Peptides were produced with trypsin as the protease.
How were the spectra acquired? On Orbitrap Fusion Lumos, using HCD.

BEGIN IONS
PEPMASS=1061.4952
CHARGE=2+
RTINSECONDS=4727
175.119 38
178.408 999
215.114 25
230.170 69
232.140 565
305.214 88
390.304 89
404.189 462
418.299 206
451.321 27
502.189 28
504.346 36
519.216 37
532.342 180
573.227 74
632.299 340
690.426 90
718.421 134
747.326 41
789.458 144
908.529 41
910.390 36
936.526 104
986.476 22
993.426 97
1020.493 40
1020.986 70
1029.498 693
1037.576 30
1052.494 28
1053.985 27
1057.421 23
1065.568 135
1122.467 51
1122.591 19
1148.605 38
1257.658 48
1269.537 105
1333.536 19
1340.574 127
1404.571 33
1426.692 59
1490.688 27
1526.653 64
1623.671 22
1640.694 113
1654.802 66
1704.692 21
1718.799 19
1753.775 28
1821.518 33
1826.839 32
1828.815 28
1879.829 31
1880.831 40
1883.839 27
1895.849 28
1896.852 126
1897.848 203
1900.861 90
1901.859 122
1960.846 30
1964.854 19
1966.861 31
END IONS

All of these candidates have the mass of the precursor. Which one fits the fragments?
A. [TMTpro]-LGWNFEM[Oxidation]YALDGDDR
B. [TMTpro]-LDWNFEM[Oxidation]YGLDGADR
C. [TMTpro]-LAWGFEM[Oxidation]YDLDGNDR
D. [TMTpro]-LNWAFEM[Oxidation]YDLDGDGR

Choice D ([TMTpro]-LNWAFEM[Oxidation]YDLDGDGR).

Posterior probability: 0.99
Assignments: y1 (175.12), y2-NH3 (215.11), y2 (232.14), tag ion (305.21), a1 (390.30), y4 (404.19), b1 (418.30), y5-NH3 (502.19), a2 (504.35), y5 (519.22), b2 (532.34), y6 (632.30), a3 (690.43), b3 (718.42), y7 (747.33), b4 (789.46), a5 (908.53), y8 (910.39), b5 (936.53), y9-CH4SO (993.43), precursor-CH4SO^2 (1029.50), a6 (1037.58), precursor-H2O^2 (1052.49), y9 (1057.42), b6 (1065.57), y10-CH4SO (1122.47), b7-CH4SO (1148.61), y11-CH4SO (1269.54), y11 (1333.54), y12-CH4SO (1340.57), y12 (1404.57), b9-CH4SO (1426.69), b9 (1490.69), y13-CH4SO (1526.65), y14-CH4SO (1640.69), b11-CH4SO (1654.80), y14 (1704.69), b11 (1718.80)